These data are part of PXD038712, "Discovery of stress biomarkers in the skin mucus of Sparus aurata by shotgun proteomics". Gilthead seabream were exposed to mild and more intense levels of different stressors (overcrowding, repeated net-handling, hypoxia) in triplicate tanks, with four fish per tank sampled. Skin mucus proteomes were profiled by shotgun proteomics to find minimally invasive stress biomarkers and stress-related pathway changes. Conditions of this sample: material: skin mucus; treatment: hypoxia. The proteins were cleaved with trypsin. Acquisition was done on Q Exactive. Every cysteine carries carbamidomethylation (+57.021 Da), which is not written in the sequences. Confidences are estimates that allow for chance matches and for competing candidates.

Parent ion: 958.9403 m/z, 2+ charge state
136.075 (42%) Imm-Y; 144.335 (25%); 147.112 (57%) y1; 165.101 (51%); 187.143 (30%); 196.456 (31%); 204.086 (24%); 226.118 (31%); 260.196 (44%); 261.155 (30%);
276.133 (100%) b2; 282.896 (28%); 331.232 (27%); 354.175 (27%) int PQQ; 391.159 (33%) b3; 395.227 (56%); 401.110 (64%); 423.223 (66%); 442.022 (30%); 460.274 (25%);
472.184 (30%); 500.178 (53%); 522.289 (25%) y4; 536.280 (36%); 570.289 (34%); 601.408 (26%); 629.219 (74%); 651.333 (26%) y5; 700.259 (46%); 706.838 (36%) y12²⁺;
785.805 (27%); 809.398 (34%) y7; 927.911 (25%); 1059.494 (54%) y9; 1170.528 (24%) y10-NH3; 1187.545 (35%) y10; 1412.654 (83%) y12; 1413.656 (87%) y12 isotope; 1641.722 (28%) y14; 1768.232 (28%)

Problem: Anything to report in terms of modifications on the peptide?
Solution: No modification to report.

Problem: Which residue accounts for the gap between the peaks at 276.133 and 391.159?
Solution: The spacing of 115.026 matches aspartate (D), whose residue mass is 115.027.

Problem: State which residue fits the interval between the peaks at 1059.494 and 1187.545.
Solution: The interval measures 128.051 and matches glutamine (Q), residue mass 128.059.

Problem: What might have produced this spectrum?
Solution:
  FQDNPQQSYSAEFEVK (99%)

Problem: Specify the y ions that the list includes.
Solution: y1, y4, y5, y7, y9, y10, y12 and y14.

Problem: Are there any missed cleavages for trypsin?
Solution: Missed cleavages: none.